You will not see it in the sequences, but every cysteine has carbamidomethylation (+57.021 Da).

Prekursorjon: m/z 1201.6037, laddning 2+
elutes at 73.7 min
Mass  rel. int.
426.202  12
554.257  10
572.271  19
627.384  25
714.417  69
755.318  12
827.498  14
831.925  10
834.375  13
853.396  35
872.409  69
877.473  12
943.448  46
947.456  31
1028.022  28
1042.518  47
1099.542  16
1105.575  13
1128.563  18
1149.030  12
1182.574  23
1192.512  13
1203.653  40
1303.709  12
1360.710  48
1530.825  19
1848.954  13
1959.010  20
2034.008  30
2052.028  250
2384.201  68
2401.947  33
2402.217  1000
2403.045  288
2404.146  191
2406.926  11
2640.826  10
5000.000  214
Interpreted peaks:
627.384 → y5
714.417 → y6
827.498 → y7
1105.575 → y9
1303.709 → y11
1360.710 → y12
1530.825 → y14
1959.010 → y18
572.271 → b6
872.409 → b9
943.448 → b10
1042.518 → b11
1099.542 → b12
426.202 → b5-H2O
554.257 → b6-H2O
1182.574 → b13-H2O
2402.217 → precursor
Sequence: ADGTVQSNVAVGTPDYISPEILR
Certainty: fairly high, 90%
Formula: C104H168N28O37 | Intensity explained: 52% | Backbone bonds with an ion: 10 of 22 | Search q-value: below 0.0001 | Measured neutral mass: 2401.193 Da | Residues the ladder does not order: A1-V5, S7-V9, T13-P14, D15-Y16, P19-R23

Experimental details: Sampled organism(s): Adineta vaga. Experimental condition: material: whole animal soluble protein extract. Proteolytic enzyme: trypsin. Instrument used: timsTOF Pro.